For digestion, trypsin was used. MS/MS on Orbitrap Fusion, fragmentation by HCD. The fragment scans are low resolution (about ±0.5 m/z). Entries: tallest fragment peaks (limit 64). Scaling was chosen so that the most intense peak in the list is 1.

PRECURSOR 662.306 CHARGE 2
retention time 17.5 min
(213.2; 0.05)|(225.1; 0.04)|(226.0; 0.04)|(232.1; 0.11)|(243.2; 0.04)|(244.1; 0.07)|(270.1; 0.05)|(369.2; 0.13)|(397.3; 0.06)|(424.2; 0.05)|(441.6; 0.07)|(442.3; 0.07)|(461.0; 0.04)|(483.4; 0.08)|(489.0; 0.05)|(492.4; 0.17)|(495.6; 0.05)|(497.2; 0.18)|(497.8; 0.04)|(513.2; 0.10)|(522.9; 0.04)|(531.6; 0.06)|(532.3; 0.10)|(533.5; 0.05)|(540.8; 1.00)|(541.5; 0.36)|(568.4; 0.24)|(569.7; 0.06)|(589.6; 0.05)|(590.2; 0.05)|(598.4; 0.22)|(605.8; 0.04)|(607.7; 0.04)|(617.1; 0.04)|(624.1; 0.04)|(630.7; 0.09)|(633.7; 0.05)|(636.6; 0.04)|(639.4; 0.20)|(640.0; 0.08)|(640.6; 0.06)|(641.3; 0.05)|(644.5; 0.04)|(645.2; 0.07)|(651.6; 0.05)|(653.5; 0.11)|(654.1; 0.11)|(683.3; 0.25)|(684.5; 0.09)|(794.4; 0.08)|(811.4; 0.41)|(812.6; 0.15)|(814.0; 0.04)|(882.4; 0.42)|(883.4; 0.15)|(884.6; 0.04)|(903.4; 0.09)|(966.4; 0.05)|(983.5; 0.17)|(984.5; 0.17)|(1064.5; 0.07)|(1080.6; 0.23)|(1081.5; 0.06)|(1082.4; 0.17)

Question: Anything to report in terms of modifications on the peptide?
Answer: No.

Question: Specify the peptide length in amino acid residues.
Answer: Residues: 13.

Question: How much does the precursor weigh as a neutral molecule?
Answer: 1322.597 Da, i.e. (m/z − 1.00728) × 2.

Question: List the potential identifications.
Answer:
  GADPTAQDAQHGR: 99%

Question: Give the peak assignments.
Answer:
ion	m/z
y10++	540.8
y8	882.4
y7	811.4
y6	683.3
y5	568.4
y10	1080.6
y11++	598.4
y4	497.2
y9	983.5
y9++	492.4
y7 iso1	812.6
y8 iso1	883.4
y3	369.2
precursor-H2O++	653.5
y2	232.1
precursor-NH3++	654.1
b6	513.2
y6 iso1	684.5
y7-NH3	794.4
b5	442.3
b3	244.1
a11	1064.5
y10 iso1	1081.5
b7	641.3
b5-H2O	424.2
y9-NH3	966.4
b3-H2O	226.0

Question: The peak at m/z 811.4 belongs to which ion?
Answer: m/z 811.4, ion y7, the last 7 residues (QDAQHGR), charge 1+.